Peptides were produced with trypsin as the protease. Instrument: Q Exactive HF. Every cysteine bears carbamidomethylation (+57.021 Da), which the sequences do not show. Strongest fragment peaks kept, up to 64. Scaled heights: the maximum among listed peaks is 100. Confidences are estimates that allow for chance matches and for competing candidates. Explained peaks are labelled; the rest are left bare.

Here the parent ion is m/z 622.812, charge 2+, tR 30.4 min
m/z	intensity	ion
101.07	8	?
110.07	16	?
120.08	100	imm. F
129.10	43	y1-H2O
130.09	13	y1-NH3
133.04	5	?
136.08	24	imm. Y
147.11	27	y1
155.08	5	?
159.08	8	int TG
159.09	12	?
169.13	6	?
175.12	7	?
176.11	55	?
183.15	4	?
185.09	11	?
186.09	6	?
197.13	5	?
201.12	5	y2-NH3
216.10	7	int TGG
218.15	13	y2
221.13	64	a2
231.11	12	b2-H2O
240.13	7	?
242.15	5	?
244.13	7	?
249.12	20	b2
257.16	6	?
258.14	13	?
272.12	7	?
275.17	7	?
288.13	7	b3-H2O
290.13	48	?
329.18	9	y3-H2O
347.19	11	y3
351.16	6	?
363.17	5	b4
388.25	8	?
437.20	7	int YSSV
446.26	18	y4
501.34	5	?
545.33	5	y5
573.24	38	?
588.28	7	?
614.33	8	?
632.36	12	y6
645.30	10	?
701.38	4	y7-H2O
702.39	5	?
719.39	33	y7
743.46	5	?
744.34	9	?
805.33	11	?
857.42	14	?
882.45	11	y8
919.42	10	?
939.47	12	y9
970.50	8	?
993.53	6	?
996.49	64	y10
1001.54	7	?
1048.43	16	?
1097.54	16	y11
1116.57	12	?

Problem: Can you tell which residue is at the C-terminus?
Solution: K, lysine.

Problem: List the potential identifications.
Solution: FTGGYSSVVEAK 99%

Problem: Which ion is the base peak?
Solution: m/z 120.08 is identified as imm. F, representing the immonium ion of phenylalanine.